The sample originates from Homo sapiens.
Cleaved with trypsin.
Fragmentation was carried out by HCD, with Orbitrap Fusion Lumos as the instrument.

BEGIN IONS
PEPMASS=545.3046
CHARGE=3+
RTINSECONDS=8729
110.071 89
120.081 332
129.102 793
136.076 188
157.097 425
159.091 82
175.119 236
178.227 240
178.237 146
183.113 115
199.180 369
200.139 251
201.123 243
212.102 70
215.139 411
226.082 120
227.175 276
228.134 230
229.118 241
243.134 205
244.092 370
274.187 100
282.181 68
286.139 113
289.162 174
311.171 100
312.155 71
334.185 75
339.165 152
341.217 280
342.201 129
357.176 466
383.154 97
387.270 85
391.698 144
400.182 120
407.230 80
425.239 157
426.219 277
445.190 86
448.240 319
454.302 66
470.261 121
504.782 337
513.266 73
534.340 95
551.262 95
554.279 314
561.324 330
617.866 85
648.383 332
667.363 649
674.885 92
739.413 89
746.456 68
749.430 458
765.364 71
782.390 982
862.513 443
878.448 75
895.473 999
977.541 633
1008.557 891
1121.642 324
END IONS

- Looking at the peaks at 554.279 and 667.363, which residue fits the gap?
  Taking the difference yields 113.084, in agreement with leucine or isoleucine (L/I), residue mass 113.084.

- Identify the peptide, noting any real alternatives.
  [+43.0058]-LENLLLLDLQHNR
Confidence: probable, 85%
Runners-up: other (unlikely, 15%)

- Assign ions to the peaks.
  175.119 = y1, 289.162 = y2, 426.219 = y3, 554.279 = y4, 667.363 = y5, 334.185 = y5²⁺, 782.390 = y6, 391.698 = y6²⁺, 895.473 = y7, 448.240 = y7²⁺, 1008.557 = y8, 504.782 = y8²⁺, 1121.642 = y9, 561.324 = y9²⁺, 617.866 = y10²⁺, 674.885 = y11²⁺, 739.413 = y12²⁺, 157.097 = b1, 286.139 = b2, 400.182 = b3, 513.266 = b4, 765.364 = y6-NH3, 878.448 = y7-NH3, 383.154 = b3-NH3, 129.102 = a1, 199.180 = internal LL-CO, 200.139 = internal NL-CO, 201.123 = internal LD-CO, 226.082 = internal EN-H2O, 227.175 = internal LL, 228.134 = internal NL, 229.118 = internal LD, 244.092 = internal EN, 339.165 = internal ENL-H2O, 341.217 = internal NLL, 342.201 = internal LLD, 357.176 = internal ENL, 454.302 = internal NLLL, 470.261 = internal ENLL, 110.071 = imm(H)

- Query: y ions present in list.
  y1, y2, y3, y4, y5, y6, y7, y8, y9, y10, y11 and y12.

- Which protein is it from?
  Prolargin (PRELP, P51888), residues 194 to 206.

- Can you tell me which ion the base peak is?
  The signal at m/z 895.473 is annotated y7: the last 7 residues (LDLQHNR), charge 1+.

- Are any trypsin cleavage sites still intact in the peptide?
  No, none.